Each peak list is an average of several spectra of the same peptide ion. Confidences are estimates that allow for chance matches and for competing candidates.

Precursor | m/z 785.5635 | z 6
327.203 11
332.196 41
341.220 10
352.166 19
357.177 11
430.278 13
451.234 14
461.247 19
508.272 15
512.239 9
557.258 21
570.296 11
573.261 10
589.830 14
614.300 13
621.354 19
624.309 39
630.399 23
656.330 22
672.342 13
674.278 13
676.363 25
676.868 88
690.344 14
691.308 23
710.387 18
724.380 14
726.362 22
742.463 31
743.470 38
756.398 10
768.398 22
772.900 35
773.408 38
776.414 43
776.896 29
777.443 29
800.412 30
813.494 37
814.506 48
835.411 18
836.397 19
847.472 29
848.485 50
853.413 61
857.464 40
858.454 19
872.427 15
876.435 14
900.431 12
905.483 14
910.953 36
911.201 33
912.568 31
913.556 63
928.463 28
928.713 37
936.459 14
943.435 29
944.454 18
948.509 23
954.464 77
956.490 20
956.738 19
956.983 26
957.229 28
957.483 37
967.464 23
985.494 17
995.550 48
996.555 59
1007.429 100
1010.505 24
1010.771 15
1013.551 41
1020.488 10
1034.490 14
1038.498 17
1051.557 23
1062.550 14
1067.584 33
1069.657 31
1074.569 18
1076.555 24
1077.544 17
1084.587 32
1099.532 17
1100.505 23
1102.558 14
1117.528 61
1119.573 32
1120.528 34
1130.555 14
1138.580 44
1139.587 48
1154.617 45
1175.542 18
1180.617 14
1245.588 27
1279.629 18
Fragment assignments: y26+++ 954.464, y9-NH3 996.555, y9-H2O 995.550, y9 1013.551, y7 857.464, y14++ 13C 773.408, y14++ 772.900, y10-NH3 1067.584, y10 1084.587, b10-H2O 1051.557, y7 13C 858.454, y6 710.387, b20-H2O++ 1038.498, y24+++ 872.427, y13++ 724.380, b23-H2O++ 1180.617
ID: IEEEVATILAGFGHGEGHVFNLGHGIHQDVPPEHAGVFVEAVHR (uncertain, 60%)

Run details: This one is from Escherichia coli. Fragmentation method: HCD.